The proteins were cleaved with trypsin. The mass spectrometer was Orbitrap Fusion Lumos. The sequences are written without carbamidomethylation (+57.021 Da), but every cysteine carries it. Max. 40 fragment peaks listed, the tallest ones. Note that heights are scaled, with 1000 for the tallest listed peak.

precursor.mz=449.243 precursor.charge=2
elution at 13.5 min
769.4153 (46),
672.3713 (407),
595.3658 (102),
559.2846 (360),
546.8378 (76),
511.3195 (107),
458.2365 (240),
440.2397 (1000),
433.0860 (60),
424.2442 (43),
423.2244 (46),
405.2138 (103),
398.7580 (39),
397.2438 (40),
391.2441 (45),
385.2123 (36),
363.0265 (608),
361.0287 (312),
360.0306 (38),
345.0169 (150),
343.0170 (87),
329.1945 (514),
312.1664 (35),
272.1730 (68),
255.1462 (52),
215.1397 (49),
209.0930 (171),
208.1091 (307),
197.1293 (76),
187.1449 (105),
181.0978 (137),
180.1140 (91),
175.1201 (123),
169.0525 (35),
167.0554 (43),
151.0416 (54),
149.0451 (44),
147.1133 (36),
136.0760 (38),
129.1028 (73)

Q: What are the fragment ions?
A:
m/z 175.12: y(1)
m/z 272.17: y(2)
m/z 329.19: y(3)
m/z 458.24: y(4)
m/z 559.28: y(5)
m/z 672.37: y(6)
m/z 769.42: y(7)
m/z 385.21: y(7)^2
m/z 255.15: y(2)-NH3
m/z 312.17: y(3)-NH3
m/z 208.11: b(2)-H2O
m/z 209.09: b(2)-NH3
m/z 423.22: b(4)-NH3
m/z 440.24: prec-H2O^2
m/z 187.14: int(LT-CO)
m/z 197.13: int(LT-H2O)
m/z 215.14: int(LT)

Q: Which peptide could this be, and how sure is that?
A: QPLTEGPR
Estimated probability: 0.99
Not ruled out: none